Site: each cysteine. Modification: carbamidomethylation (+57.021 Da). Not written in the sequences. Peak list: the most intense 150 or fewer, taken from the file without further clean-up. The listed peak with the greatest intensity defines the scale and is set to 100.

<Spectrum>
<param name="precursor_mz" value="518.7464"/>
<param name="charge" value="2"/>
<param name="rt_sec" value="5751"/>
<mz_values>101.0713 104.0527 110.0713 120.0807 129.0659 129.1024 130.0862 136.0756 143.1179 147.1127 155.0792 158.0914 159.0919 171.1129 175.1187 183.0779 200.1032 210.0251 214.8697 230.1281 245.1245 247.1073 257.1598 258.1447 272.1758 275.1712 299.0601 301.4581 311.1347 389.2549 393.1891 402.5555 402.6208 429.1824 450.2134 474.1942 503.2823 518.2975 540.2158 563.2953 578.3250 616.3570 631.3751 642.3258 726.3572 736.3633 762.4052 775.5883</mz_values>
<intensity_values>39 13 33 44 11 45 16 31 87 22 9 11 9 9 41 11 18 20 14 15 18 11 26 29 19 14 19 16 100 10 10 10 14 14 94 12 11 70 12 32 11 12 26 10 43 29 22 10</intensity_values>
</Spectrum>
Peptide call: [Gln->pyro-Glu]-QAQYLGMSR
Confidence: 99%
Formula: C44H69N13O14S
Mass error: -2.4 ppm
Backbone bonds with an ion: 6 of 8
Measured neutral mass: 1035.478 Da
Order not fixed by the main ion series: Q1-A2, M7-S8
Labelled peaks:
mz,ion
175.1187,y1
393.1891,y3
450.2134,y4
563.2953,y5
726.3572,y6
183.0779,b2
311.1347,b3
474.1942,b4
158.0914,y1-NH3
245.1245,y2-NH3
155.0792,a2
101.0713,imm Q
104.0527,imm M
136.0756,imm Y

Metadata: organism=Sus scrofa domesticus. The digesting enzyme was trypsin. Tandem mass spectra were obtained on Q Exactive HF by means of HCD fragmentation.